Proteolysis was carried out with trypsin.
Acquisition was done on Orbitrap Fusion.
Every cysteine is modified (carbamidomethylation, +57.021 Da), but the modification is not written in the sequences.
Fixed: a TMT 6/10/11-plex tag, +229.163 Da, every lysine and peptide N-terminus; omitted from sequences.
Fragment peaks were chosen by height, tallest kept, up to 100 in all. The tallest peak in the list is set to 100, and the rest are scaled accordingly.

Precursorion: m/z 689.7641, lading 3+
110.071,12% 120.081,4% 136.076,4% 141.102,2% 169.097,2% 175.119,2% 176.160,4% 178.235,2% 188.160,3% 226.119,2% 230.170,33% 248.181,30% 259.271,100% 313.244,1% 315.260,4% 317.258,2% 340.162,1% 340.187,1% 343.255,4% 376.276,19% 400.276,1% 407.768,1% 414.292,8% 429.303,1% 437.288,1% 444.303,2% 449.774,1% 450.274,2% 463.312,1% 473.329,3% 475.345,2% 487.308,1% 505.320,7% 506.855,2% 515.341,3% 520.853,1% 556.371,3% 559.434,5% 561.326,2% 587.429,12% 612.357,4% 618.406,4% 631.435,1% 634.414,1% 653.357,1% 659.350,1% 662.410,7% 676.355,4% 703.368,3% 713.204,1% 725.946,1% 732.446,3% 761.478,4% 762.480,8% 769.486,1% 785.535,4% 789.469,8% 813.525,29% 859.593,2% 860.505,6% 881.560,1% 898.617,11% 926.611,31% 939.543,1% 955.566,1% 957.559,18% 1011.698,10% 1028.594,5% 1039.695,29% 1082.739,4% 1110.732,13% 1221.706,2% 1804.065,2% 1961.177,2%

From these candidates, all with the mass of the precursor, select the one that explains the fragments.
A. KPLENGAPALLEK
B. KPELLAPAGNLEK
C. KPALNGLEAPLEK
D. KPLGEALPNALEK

Candidate B: KPELLAPAGNLEK. Number of matched b and y ions: 5 for A, 13 for B, 4 for C and 4 for D.

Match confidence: 0.99
Assignments:
y1: 376.276
y2: 505.320
y3: 618.406
y4: 732.446
y5: 789.469
y6: 860.505
y7: 957.559
y8: 1028.594
b1: 587.429
b3: 813.525
b4: 926.611
b5: 1039.695
b6: 1110.732
y2-H2O: 487.308
y7-H2O: 939.543
a1: 559.434
a3: 785.535
a4: 898.617
a5: 1011.698
a6: 1082.739
internal PAG: 226.119
internal PAGN: 340.162
internal PEL: 340.187
whole tag: 230.170